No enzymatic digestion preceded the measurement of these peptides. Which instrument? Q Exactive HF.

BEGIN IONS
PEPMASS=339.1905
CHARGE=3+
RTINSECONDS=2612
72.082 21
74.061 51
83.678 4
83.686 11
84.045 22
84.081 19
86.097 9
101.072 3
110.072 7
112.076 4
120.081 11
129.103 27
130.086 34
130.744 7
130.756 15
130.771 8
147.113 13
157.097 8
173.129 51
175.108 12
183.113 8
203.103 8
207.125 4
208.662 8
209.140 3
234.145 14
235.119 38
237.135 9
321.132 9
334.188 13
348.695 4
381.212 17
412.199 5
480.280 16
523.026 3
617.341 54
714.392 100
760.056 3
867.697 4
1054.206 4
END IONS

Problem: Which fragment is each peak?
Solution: 147.113: y1; 74.061: y1^2+; 234.145: y2; 381.212: y3; 480.280: y4; 617.341: y5; 714.392: y6; 203.103: b2; 129.103: y1-H2O; 130.086: y1-NH3; 348.695: y6-H2O^2+; 175.108: a2; 207.125: int. PH-CO; 209.140: int. HV-CO; 235.119: int. PH; 237.135: int. HV; 334.188: int. VPH; 72.082: immonium V; 84.081: immonium K-NH3; 110.072: immonium H; 120.081: immonium F

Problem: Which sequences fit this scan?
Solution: TTVPHVFSK
Assignment confidence: 99%

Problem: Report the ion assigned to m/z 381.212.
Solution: Identity of m/z 381.212: y3 - the last 3 residues (FSK), charge 1+.

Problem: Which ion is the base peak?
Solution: m/z 714.392 is due to y6, that is, the last 6 residues (PHVFSK), charge 1+.

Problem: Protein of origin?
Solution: Mitogen-activated protein kinase kinase kinase 1 (MAP3K1, Q13233), residues 828 to 836.